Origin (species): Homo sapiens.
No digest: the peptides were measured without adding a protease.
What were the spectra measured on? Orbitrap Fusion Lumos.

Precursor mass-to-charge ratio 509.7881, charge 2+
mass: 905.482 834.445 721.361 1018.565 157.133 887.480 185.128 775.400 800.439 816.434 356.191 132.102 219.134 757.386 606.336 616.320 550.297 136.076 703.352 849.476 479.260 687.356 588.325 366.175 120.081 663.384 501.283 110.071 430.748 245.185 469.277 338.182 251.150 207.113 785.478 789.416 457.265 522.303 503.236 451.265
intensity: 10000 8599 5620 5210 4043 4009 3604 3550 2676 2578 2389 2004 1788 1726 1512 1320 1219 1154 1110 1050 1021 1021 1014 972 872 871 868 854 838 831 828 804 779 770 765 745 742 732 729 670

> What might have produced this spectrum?
LALDHLHSL
Est. probability: 99%
Not ruled out: -

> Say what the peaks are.
110.07 -> Imm-H, 132.10 -> y1, 157.13 -> a2, 185.13 -> b2, 219.13 -> y2, 251.15 -> int HL, 338.18 -> y3-H2O, 356.19 -> y3, 366.18 -> int LDH, 451.27 -> y4-H2O, 469.28 -> y4, 479.26 -> int LDHL, 503.24 -> int DHLH, 522.30 -> a5, 550.30 -> b5, 588.33 -> y5-H2O, 606.34 -> y5, 663.38 -> b6, 703.35 -> y6-H2O, 721.36 -> y6, 800.44 -> b7, 816.43 -> y7-H2O, 834.45 -> y7, 887.48 -> b8, 905.48 -> y8, 1018.57 -> prec

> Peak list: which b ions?
b2, b5, b6, b7 and b8.

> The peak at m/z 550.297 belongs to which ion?
Peak at m/z 550.297, assigned b5: the first 5 residues (LALDH), charge 1+.

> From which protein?
Ribosomal protein S6 kinase alpha-2 (RPS6KA2, Q15349), residues 170 to 178; it is shared, with other genes numbering 1.

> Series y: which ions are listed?
y1, y2, y3, y4, y5, y6, y7 and y8.